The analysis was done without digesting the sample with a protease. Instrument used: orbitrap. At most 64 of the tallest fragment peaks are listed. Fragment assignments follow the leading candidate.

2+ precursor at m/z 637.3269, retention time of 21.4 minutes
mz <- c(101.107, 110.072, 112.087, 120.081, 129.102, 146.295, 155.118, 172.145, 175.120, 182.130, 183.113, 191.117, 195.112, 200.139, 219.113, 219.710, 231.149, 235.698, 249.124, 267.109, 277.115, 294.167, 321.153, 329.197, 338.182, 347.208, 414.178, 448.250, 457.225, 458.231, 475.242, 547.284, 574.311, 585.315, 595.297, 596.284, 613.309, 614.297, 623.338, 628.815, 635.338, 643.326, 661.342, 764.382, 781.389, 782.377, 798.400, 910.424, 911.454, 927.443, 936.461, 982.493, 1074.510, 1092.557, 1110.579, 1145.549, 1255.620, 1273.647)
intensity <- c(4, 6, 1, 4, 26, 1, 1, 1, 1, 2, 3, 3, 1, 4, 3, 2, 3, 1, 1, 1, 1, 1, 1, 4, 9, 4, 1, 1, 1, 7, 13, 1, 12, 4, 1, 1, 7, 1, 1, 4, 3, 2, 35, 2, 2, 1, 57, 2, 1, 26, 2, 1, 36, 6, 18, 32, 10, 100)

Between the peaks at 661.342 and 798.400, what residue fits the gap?
Difference 137.058, in line with histidine (H) (residue mass 137.059).

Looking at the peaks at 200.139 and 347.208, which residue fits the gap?
Measured gap 147.069 versus residue mass 147.068: a match to phenylalanine (F).

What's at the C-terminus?
It is tyrosine (Y).

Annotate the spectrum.
y2 +RY	338.18
y3 +H	475.24
y4 +V	574.31
y5 +S	661.34
y6 +H	798.40
y7 +E	927.44
y8 +F	1074.51
y9 +A	1145.55
b2 +KA	200.14
b3 +F	347.21
b5 +EH	613.31
b8 +SVH	936.46
y2-NH3	321.15
y5-H2O	643.33
y7-NH3	910.42
b2-H2O	182.13
b2-NH3	183.11
b3-H2O	329.20
b5-H2O	595.30
b5-NH3	596.28
b7-NH3	782.38
a1	101.11
a2	172.15
a5	585.32
p-NH3²⁺	628.82
p	1273.65
int. AF-CO	191.12
int. AF	219.11
int. EH	267.11
int. HR	294.17
int. FEH	414.18
immonium H	110.07
immonium R-NH3	112.09
immonium F	120.08

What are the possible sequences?
KAFEHSVHRY - almost certain

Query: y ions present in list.
y2, y3, y4, y5, y6, y7, y8 and y9.

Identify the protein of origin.
5'-nucleotidase (NT5E, P21589), residues 433 to 442.

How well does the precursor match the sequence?
A theoretical m/z of 637.3255 puts the error at +2.3 ppm.